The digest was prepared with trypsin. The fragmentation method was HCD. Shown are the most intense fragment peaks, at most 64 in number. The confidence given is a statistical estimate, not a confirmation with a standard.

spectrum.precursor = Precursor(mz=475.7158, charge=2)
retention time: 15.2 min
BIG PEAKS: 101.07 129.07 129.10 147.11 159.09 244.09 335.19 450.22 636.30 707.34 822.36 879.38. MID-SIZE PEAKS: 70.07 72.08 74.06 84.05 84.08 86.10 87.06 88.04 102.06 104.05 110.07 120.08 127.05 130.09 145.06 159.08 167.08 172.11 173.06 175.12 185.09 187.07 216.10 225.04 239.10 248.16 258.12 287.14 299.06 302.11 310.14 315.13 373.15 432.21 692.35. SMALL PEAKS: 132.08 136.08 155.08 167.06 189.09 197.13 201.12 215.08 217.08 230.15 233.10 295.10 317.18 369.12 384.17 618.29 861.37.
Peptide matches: {"AGDAWDSTK": "99%"}
PTMs: none | Monoisotopic mass: 949.4141 Da | Precursor error: +3.1 ppm | Explained intensity: 76% | Residues the ladder does not order: none
Labelled peaks: 129.07 [b2], 244.09 [b3], 636.30 [y5], 101.07 [a2], 450.22 [y4], 335.19 [y3], 707.34 [y6], 159.09 [imm. W], 147.11 [y1], 879.38 [y8], 822.36 [y7], 129.10 [y1-H2O], 159.08 [internal-DA-CO], 84.08 [imm. K-NH3], 130.09 [y1-NH3], 248.16 [y2], 88.04 [imm. D], 187.07 [internal-DA], 173.06 [internal-GD], 287.14 [a4], 302.11 [internal-WD], 315.13 [b4], 373.15 [internal-DAW], 258.12 [internal-AW], 310.14 [y5-NH3²⁺], 216.10 [a3], 145.06 [internal-GD-CO], 74.06 [imm. T], 432.21 [y4-H2O], 618.29 [y5-H2O], 189.09 [internal-ST], 230.15 [y2-H2O], 861.37 [y8-H2O], 317.18 [y3-H2O]